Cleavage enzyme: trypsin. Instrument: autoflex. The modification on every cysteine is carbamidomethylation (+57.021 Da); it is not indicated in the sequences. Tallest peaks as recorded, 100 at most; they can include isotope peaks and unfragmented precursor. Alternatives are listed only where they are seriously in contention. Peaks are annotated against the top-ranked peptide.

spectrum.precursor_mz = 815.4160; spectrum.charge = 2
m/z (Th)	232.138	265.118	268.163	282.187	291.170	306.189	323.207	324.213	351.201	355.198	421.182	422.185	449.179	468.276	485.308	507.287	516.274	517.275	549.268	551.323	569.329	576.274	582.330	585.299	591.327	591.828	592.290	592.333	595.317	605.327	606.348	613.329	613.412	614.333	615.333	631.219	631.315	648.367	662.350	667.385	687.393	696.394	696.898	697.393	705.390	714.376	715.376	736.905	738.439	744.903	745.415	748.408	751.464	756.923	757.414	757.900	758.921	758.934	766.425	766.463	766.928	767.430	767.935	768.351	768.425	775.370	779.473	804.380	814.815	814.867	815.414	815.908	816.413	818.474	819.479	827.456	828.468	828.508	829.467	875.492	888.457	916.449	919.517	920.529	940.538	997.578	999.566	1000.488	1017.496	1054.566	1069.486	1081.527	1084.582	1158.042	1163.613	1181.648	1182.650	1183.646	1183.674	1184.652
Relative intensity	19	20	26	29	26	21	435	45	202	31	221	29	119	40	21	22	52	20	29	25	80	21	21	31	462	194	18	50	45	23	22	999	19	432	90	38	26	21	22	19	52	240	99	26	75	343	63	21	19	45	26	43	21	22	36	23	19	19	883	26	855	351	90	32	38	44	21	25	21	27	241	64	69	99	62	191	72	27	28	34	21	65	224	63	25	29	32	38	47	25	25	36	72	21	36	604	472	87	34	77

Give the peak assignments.
291.170 is y(3); 351.201 is b(4)-H3PO4; 355.198 is LPSG internal; 421.182 is a(4); 422.185 is a(4) isotope; 449.179 is b(4); 468.276 is PSGLL internal; 516.274 is y(5); 517.275 is y(5) isotope; 569.329 is PSGLLT internal; 582.330 is y(12)-H2O 2+; 591.327 is y(12) 2+; 591.828 is y(12) 2+ isotope; 592.333 is y(12) 2+ 2nd isotope; 595.317 is y(6)-H2O; 613.329 is y(6); 614.333 is y(6) isotope; 615.333 is y(6) 2nd isotope; 687.393 is y(14)-H2O 2+; 696.394 is y(14) 2+; 696.898 is y(14) 2+ isotope; 697.393 is y(14) 2+ 2nd isotope; 705.390 is b(8)-H3PO4; 714.376 is y(7); 715.376 is y(7) isotope; 766.425 is prec-H3PO4 2+; 766.928 is prec-H3PO4 2+ isotope; 767.430 is prec-H3PO4 2+ 2nd isotope; 767.935 is prec-H3PO4 2+ 3rd isotope; 815.414 is prec 2+; 818.474 is b(9)-H3PO4; 819.479 is b(9)-H3PO4 isotope; 827.456 is y(8); 888.457 is a(9); 916.449 is b(9); 919.517 is b(10)-H3PO4; 920.529 is b(10)-H3PO4 isotope; 940.538 is y(9); 997.578 is y(10); 1017.496 is b(10); 1084.582 is y(11); 1181.648 is y(12); 1182.650 is y(12) isotope; 1183.646 is y(12) 2nd isotope; 1184.652 is y(12) 3rd isotope

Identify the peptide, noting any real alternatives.
AS(+79.97)PLPSGLLTPPQSGK
Estimated probability: 0.99